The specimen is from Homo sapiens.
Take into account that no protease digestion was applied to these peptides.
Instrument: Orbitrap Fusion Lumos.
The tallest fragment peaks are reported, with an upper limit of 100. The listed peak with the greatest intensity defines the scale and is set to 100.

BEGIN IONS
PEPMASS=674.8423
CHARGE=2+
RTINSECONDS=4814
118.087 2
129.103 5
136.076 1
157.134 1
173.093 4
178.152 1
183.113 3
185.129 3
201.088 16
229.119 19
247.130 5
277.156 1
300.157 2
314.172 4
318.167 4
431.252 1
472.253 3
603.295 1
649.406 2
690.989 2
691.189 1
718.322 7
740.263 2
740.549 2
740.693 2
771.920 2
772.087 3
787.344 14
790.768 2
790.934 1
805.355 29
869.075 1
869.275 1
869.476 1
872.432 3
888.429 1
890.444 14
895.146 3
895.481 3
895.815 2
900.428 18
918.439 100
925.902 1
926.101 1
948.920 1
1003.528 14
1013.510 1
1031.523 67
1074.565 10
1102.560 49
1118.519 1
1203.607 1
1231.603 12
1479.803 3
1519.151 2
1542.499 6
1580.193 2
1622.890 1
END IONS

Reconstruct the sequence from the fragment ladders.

Precursor m/z 674.8423 at 2+ works out to 1347.670 Da neutral mass.

y series, C-terminal residue first, counted from water plus a proton (19.018):
y1 118.087: +99.069 = V
y2 247.130: +129.043 = E
y3 318.167: +71.037 = A
y4 431.252: +113.085 = L/I
Delta mass, final y ion to intact peptide (MH+): 917.43 = a stretch that the mass alone does not identify

Here is the b series, read from the N-terminus and starting from a proton (1.007):
b(n) 472.253: +471.246 = a stretch that the mass alone does not identify
b(n) 603.295: +131.042 = M
b(n) 718.322: +115.027 = D
b(n) 805.355: +87.033 = S
b(n) 918.439: +113.084 = L/I
b(n) 1031.523: +113.084 = L/I
b(n) 1102.560: +71.037 = A
b(n) 1231.603: +129.043 = E
From the last b ion to the whole peptide (MH+, less water): 99.06 = V

That gives <471.246>MDSLLAEV; these steps do not settle the rest. Read L as L or I.

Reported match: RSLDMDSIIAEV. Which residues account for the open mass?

471.246 = RSLD (calculated 471.244)
Total: 1347.670 Da calculated, 1347.670 Da from the precursor.

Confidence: confident
Fragment matches: 118.087 is y1; 157.134 is internal-IA-CO; 173.093 is internal-AE-CO; 185.129 is internal-IA; 201.088 is internal-AE; 229.119 is y2-H2O; 247.130 is y2; 300.157 is y3-H2O; 314.172 is internal-IAE; 318.167 is y3; 431.252 is y4; 472.253 is b4; 603.295 is b5; 718.322 is b6; 787.344 is b7-H2O; 805.355 is b7; 890.444 is a8; 900.428 is b8-H2O; 918.439 is b8; 1003.528 is a9; 1013.510 is b9-H2O; 1031.523 is b9; 1074.565 is a10; 1102.560 is b10; 1203.607 is a11; 1231.603 is b11